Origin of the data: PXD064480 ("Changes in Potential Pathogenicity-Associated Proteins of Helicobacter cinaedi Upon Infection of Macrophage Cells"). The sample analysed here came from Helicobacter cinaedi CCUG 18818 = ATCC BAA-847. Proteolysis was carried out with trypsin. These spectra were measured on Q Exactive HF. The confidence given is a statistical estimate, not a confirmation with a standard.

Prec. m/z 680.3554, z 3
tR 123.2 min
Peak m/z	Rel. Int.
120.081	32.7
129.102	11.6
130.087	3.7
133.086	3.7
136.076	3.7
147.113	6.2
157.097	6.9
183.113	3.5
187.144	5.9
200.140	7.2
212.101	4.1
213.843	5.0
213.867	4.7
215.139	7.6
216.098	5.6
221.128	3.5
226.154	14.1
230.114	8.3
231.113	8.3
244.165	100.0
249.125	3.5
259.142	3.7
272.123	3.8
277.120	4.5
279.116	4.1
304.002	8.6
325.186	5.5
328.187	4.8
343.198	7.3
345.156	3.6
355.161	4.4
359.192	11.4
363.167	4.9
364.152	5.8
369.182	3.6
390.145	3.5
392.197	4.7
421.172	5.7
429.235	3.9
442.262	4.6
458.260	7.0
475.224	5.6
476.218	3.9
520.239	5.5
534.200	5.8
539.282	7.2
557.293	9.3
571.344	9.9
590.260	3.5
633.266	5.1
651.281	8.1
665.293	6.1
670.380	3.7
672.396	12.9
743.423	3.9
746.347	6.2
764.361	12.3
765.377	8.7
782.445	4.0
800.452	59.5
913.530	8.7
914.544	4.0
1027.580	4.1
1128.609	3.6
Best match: VGSEFMIFTNIGATLVDPK 99%
Chemical formula: C93H147N21O28S
Monoisotopic mass: 2038.0445 Da
Precursor mass error: -0.1 ppm
Backbone bonds with an ion: 14 of 18
Neutral mass: 2038.044 Da
Labelled peaks: 120.081 imm. F, 129.102 a2, 130.087 y1-NH3, 147.113 y1, 157.097 b2, 187.144 int. TL-CO, 212.101 int. GAT-H2O, 215.139 int. TL, 216.098 int. TN, 221.128 int. FT-CO, 226.154 y2-H2O, 230.114 int. GAT, 231.113 int. FT-H2O, 244.165 y2, 249.125 int. FT, 277.120 int. EF, 279.116 int. FM, 328.187 y6-NH3²⁺, 343.198 int. IGAT, 345.156 int. FTN-H2O, 355.161 b4-H2O, 359.192 y3, 363.167 int. FTN, 364.152 int. SEF, 392.197 int. FMI, 421.172 int. GSEF, 429.235 int. TLVD, 458.260 y4, 520.239 b5, 571.344 y5, 633.266 b6-H2O, 651.281 b6, 672.396 y6, 743.423 y7, 746.347 b7-H2O, 764.361 b7, 782.445 y8-H2O, 800.452 y8, 913.530 y9, 1027.580 y10